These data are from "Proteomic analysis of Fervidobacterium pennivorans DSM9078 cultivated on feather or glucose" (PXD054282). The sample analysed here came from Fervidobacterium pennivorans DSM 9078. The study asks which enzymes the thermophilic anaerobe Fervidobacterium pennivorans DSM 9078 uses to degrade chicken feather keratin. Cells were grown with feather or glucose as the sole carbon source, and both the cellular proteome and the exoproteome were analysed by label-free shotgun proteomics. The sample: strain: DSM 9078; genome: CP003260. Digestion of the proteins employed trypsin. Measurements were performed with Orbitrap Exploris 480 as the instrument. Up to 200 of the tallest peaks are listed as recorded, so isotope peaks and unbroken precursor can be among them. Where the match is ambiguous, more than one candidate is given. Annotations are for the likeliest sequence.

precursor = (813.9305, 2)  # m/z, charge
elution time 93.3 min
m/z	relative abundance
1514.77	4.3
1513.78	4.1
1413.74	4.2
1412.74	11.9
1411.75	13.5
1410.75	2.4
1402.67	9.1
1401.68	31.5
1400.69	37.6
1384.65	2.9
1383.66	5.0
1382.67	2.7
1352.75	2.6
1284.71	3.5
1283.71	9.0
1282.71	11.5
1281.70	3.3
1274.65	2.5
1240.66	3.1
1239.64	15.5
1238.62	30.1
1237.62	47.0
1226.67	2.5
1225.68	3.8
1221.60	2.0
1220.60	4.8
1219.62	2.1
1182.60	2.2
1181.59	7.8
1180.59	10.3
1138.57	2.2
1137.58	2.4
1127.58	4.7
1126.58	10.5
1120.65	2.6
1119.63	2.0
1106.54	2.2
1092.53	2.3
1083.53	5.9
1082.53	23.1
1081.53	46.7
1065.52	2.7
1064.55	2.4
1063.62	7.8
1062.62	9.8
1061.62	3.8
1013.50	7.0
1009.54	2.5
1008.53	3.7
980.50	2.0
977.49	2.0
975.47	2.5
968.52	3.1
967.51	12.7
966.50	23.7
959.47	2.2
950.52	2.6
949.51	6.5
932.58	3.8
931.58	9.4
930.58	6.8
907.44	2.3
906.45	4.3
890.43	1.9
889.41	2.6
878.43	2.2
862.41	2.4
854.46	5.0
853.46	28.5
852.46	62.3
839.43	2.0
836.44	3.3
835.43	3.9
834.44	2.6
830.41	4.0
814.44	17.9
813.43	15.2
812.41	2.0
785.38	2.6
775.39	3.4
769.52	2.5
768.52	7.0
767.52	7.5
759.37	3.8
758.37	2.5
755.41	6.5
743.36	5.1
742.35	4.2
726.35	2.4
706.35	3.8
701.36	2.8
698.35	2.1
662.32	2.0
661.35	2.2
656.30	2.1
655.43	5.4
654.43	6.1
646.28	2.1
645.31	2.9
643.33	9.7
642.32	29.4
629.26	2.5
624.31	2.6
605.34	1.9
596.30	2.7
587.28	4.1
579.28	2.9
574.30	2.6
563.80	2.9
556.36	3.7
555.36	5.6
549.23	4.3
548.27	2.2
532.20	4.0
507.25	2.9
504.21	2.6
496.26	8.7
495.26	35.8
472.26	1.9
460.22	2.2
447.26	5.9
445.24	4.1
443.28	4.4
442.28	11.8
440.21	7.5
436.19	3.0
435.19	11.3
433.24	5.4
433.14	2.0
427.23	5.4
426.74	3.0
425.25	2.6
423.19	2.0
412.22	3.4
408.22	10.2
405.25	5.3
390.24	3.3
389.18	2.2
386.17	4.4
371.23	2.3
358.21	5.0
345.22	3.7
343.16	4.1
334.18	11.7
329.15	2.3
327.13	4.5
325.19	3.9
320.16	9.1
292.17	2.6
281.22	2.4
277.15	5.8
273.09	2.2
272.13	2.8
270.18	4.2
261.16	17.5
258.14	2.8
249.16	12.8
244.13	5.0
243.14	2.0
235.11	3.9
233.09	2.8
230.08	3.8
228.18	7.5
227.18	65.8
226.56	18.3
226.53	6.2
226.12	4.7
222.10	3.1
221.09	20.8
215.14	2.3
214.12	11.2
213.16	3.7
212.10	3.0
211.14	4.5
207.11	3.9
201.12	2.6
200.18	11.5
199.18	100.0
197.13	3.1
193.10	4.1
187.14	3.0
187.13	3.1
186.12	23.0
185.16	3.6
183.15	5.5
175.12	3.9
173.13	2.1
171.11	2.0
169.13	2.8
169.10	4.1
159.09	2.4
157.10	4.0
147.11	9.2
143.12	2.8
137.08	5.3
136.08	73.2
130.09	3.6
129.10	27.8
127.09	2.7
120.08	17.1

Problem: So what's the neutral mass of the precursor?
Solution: It is 1625.846 Da, since (m/z − 1.00728) × 2 gives that value.

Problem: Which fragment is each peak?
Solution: 120.08 -> immonium F, 129.10 -> y1-H2O, 130.09 -> y1-NH3, 136.08 -> immonium Y, 137.08 -> immonium Y M+1, 147.11 -> y1, 157.10 -> int(GV), 183.15 -> int(PL-CO), 193.10 -> int(YG-CO), 199.18 -> a2, 200.18 -> a2 M+1, 207.11 -> int(FS-CO), 211.14 -> int(PL), 212.10 -> int(NP), 221.09 -> int(YG), 222.10 -> int(YG) M+1, 227.18 -> b2, 228.18 -> b2 M+1, 230.08 -> int(DN), 235.11 -> int(FS), 244.13 -> y2-NH3, 249.16 -> int(LY-CO), 261.16 -> y2, 272.13 -> int(GVD), 277.15 -> int(LY), 320.16 -> int(YGV), 325.19 -> int(NPL), 327.13 -> int(DNP), 329.15 -> int(VDN), 334.18 -> int(LYG), 358.21 -> int(PLF), 386.17 -> int(GVDN), 390.24 -> b3, 408.22 -> y3, 426.74 -> y7++, 433.24 -> int(LYGV), 435.19 -> int(YGVD), 436.19 -> int(YGVD) M+1, 440.21 -> int(DNPL), 445.24 -> int(PLFS), 447.26 -> b4, 495.26 -> y4, 496.26 -> y4 M+1, 624.31 -> y5-H2O, 642.32 -> y5, 643.33 -> y5 M+1, 661.35 -> b6, 755.41 -> y6, 758.37 -> b7-NH3, 775.39 -> b7, 834.44 -> y7-H2O, 835.43 -> y7-NH3, 836.44 -> y7-NH3 M+1, 852.46 -> y7, 853.46 -> y7 M+1, 854.46 -> y7 M+2, 966.50 -> y8, 967.51 -> y8 M+1, 968.52 -> y8 M+2, 1081.53 -> y9, 1082.53 -> y9 M+1, 1083.53 -> y9 M+2, 1180.59 -> y10, 1181.59 -> y10 M+1, 1182.60 -> y10 M+2, 1220.60 -> y11-NH3, 1221.60 -> y11-NH3 M+1, 1237.62 -> y11, 1238.62 -> y11 M+1, 1382.67 -> y12-H2O, 1383.66 -> y12-NH3, 1384.65 -> y12-NH3 M+1, 1400.69 -> y12, 1401.68 -> y12 M+1, 1402.67 -> y12 M+2, 1513.78 -> y13, 1514.77 -> y13 M+1

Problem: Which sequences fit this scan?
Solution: ILYGVDNPLFSFNK
Probability: 0.99
Further peaks fit a co-eluting peptide: NVEGYMYIVLPVRA/2 at m/z 812.43, with 214.12 -> b2, 343.16 -> b3, 442.28 -> y4, 555.36 -> y5, 654.43 -> y6, 767.52 -> y7, 930.58 -> y8, 1061.62 -> y9, 1281.70 -> y11, 1410.75 -> y12